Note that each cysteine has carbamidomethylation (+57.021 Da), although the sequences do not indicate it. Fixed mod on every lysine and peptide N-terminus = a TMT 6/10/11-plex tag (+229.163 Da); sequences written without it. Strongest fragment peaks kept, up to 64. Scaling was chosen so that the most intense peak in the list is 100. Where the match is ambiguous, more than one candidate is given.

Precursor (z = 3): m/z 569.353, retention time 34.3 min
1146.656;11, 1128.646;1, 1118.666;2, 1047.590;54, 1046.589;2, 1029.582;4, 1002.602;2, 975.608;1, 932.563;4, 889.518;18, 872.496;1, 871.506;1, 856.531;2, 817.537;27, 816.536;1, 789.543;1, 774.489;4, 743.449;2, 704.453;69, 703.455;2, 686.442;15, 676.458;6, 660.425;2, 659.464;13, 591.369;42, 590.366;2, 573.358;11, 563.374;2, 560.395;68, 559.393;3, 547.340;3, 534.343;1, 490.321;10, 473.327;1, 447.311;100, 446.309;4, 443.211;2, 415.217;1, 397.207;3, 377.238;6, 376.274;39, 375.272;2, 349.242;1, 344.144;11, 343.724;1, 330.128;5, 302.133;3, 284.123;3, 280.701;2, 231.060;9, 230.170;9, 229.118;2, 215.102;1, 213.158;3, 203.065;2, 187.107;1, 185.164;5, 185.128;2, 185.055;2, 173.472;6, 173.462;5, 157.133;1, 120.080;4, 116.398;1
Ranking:
1. FLTILN[+0.9840]DVLAK 99%
PTMs: deamidation on N6
Elemental formula: C75[13C]8H138N14[15N]2O21
Theoretical neutral mass: 1705.0432 Da
Bond coverage: 10 of 10
Source protein: Uncharacterized protein (CTHT_0051150, G0SDB2)
Organism: Chaetomium thermophilum
Measured neutral mass: 1705.037 Da
Order not shown by the fragments: none
Fragment annotation: 447.311 -> y2+; 704.453 -> b4+; 560.395 -> y3+; 1047.590 -> b7+; 591.369 -> b3+; 376.274 -> y1+; 817.537 -> b5+; 889.518 -> y6+; 686.442 -> b4-H2O+; 659.464 -> y4+; 573.358 -> b3-H2O+; 344.144 -> int. LN[+0.9840]D; 1146.656 -> b8+; 490.321 -> b2+; 231.060 -> int. N[+0.9840]D; 230.170 -> tag ion; 377.238 -> b1+; 676.458 -> a4+; 330.128 -> int. N[+0.9840]DV; 185.164 -> int. VL-CO; 932.563 -> b6+; 774.489 -> y5+; 1029.582 -> b7-H2O+; 120.080 -> imm(F); 213.158 -> int. VL; 280.701 -> y3++; 229.118 -> int. LN[+0.9840]; 443.211 -> int. LN[+0.9840]DV; 1002.602 -> y7+; 203.065 -> int. N[+0.9840]D-CO; 1118.666 -> a8+; 563.374 -> a3+; 185.128 -> int. LA; 157.133 -> int. LA-CO; 789.543 -> a5+; 187.107 -> int. DV-CO; 215.102 -> int. DV; 349.242 -> a1+; 872.496 -> y6-NH3+; 1128.646 -> b8-H2O+; 871.506 -> y6-H2O+

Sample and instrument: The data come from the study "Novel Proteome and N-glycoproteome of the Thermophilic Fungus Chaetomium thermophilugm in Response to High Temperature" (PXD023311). The sample was obtained from Thermochaetoides thermophila. The sample: strain: CGMCC 3.17990; material: mycelium; medium: CCM medium; time: 3 days growth; temperature: 30, 50 and 55 °C mixed in one TMT set; fraction: 13. The proteins had been digested by trypsin. Note that the data were acquired on Q Exactive Plus with HCD fragmentation.